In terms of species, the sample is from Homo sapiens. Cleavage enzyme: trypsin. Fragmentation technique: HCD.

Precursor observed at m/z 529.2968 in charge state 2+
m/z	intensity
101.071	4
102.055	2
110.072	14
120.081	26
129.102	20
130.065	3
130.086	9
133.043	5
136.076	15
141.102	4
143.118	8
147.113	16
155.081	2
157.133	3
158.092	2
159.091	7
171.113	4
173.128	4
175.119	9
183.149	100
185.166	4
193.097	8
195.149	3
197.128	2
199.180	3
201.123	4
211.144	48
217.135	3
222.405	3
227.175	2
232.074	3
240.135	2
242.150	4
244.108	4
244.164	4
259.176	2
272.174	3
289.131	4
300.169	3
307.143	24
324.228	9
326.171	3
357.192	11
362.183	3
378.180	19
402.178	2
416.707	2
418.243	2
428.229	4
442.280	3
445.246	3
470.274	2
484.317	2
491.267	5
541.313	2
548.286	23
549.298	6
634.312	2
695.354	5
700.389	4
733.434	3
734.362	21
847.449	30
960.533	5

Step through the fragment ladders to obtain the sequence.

At charge 2+, a precursor m/z of 529.2968 gives a neutral mass of 1056.579 Da.

y series read C-terminus first; origin at water plus a proton (19.018):
y1 147.113: +128.095 = K
y2 307.143: +160.030 = C(+57.02)
y3 378.180: +71.037 = A
y4 491.267: +113.087 = L/I
y5 548.286: +57.019 = G
y6 734.362: +186.076 = W
y7 847.449: +113.087 = L/I
y8 960.533: +113.084 = L/I
Gap between the last y ion and the whole peptide (MH+): 97.05 = P

In the b series, reading runs from the N-terminus and begins at a proton (1.007):
b2 211.144: +210.137 = a gap (could be L/I + P, in either order)
b3 324.228: +113.084 = L/I

Peptide match PILWGLAC[Carbamidomethyl]K; calc. mass 1056.579 Da. Note that the steps do not separate L from I.

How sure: confident, 99%
Peak identities:
y1 147.113
y2 307.143
y3 378.180
y4 491.267
y5 548.286
y6 734.362
y7 847.449
y8 960.533
b2 211.144
b3 324.228
y1-H2O 129.102
y1-NH3 130.086
y2-H2O 289.131
b7-H2O 733.434
a2 183.149
GL-CO internal 143.118
GL internal 171.113
IL-CO internal 199.180
IL internal 227.175
AC[Carbamidomethyl] internal 232.074
GLA internal 242.150
WG internal 244.108
LW-CO internal 272.174
LW internal 300.169
LWG internal 357.192
GLAC[Carbamidomethyl] internal 402.178
WGLA internal 428.229
ILWG internal 470.274
immonium C(cam) 133.043
immonium W 159.091